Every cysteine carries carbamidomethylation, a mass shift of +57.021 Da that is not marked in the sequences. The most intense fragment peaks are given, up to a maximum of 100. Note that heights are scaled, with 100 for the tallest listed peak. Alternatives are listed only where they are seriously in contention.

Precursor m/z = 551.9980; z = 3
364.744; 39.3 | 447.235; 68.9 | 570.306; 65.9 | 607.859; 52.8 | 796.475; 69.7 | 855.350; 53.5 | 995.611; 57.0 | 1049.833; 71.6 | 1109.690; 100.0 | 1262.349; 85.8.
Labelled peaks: 570.306 [y5]; 796.475 [y7]; 995.611 [y9]
Putative IDs:
1) VGFLEIAKLIGPHFL [60%]
Measured neutral mass: 1652.972 Da

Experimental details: The sample was taken from Arabidopsis thaliana. Sample details: material: rosette leaf, StrepTactin affinity eluate. Proteolysis was carried out with trypsin. Measured on Q Exactive.